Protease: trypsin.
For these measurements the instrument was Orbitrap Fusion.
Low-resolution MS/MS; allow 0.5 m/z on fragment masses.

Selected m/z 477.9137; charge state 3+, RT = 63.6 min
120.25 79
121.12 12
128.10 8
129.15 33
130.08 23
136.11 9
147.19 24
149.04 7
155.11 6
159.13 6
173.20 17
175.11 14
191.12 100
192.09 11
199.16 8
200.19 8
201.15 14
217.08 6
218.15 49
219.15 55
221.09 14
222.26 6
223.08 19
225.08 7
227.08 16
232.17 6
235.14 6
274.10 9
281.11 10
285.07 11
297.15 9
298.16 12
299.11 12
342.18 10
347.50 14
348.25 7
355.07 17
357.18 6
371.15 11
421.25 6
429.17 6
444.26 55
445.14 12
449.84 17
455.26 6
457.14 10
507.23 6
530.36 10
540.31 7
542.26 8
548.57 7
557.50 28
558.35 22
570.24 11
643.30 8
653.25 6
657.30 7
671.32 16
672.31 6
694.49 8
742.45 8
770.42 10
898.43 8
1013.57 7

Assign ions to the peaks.
ion	m/z
y1	147.19
y2	218.15
y4	444.26
y5	557.50
y6	694.49
y7^2	421.25
y8	898.43
y8^2	449.84
y9	1013.57
y9^2	507.23
b2	219.15
b12^2	643.30
y1-18	129.15
y5-17	540.31
a2	191.12
b2-18 or y2-17	201.15
imm(F)	120.25
y4 M+1	445.14

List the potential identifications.
AFVTDGFHLPEAK [99%]